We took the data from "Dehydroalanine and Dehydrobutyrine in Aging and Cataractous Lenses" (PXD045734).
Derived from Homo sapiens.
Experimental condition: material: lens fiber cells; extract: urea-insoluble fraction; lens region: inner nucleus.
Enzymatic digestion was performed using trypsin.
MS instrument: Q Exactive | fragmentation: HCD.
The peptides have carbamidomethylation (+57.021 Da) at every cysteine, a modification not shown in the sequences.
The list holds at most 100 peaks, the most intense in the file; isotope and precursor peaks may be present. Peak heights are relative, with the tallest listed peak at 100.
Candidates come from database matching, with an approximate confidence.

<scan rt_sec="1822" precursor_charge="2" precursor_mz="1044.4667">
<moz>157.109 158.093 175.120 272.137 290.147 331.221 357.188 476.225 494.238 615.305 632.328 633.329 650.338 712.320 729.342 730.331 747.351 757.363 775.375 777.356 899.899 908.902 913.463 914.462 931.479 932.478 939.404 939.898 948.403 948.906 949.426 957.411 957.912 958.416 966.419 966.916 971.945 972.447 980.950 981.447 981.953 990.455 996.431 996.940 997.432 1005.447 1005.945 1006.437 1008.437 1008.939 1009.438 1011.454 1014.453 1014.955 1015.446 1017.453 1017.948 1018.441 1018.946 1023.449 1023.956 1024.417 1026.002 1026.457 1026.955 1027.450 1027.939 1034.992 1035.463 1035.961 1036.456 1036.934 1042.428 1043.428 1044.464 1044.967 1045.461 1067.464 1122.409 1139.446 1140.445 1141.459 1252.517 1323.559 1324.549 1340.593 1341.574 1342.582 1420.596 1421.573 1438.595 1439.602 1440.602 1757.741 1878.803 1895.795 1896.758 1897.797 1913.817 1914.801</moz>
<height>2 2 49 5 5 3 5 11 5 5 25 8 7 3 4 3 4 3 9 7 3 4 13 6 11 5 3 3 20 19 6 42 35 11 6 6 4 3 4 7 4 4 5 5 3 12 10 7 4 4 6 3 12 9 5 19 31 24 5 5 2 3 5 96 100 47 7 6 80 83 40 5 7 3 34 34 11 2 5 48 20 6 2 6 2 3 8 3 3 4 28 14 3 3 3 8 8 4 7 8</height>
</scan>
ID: RAEFSGECSN[Deamidated]LADRGFDR (99%)
Modifications: deamidation on N10 | Calculated mass: 2086.9127 Da | Matched intensity: 55% | Bonds covered: 11 of 17 | From protein: Beta-crystallin B1 (CRYBB1, P53674) | Residues: 73-90 | Taxon: Homo sapiens | Observed mass: 2086.919 Da
Explained peaks: 157.109 is y1-18, 158.093 is y1-17, 175.120 is y1, 272.137 is y2-18, 290.147 is y2, 357.188 is b3, 476.225 is y4-18, 494.238 is y4, 632.328 is y5-18, 633.329 is y5-18 M+1, 650.338 is y5, 747.351 is y6-18, 777.356 is b7, 899.899 is b16^2+, 931.479 is y8-18, 932.478 is y8-18 M+1, 948.403 is b17-18^2+, 948.906 is b17-18^2+ M+1, 957.411 is b17^2+, 957.912 is b17^2+ M+1, 958.416 is b17^2+ M+2, 966.419 is y17^2+, 966.916 is y17^2+ M+1, 1024.417 is b9, 1035.463 is precursor-18^2+, 1035.961 is precursor-18^2+ M+1, 1036.456 is precursor-18^2+ M+2, 1044.464 is precursor^2+, 1044.967 is precursor^2+ M+1, 1045.461 is precursor^2+ M+2, 1122.409 is b10-17, 1139.446 is b10, 1140.445 is b10 M+1, 1252.517 is b11, 1323.559 is b12, 1420.596 is b13-18, 1421.573 is b13-17, 1438.595 is b13, 1439.602 is b13 M+1, 1440.602 is b13 M+2, 1895.795 is b17-18, 1913.817 is b17